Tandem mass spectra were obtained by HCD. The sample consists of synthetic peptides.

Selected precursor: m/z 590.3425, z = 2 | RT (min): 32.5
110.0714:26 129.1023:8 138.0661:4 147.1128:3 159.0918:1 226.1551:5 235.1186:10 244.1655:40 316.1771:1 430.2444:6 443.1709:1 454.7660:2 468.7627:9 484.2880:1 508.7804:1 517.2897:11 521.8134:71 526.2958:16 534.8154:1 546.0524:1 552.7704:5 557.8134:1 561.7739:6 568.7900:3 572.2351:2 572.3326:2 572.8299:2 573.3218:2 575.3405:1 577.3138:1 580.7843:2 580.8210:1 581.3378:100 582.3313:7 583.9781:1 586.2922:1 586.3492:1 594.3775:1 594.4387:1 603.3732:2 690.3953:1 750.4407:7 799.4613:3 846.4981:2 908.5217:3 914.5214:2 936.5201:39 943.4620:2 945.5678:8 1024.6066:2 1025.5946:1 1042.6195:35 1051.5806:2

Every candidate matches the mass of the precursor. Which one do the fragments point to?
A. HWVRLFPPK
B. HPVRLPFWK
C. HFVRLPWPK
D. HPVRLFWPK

D, sequence HPVRLFWPK.

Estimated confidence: secure
Marked peaks: 110.0714: immonium H | 129.1023: y1-H2O | 147.1128: y1 | 159.0918: immonium W | 226.1551: y2-H2O | 235.1186: b2 | 244.1655: y2 | 316.1771: b3-H2O | 430.2444: y3 | 468.7627: b7++ | 508.7804: b8-NH3++ | 517.2897: b8++ | 521.8134: y8++ | 577.3138: y4 | 581.3378: parent-H2O++ | 586.3492: b5-NH3 | 603.3732: b5 | 690.3953: y5 | 750.4407: b6 | 799.4613: internal-PVRLFW | 846.4981: y6 | 908.5217: a7 | 936.5201: b7 | 945.5678: y7 | 1025.5946: y8-NH3 | 1042.6195: y8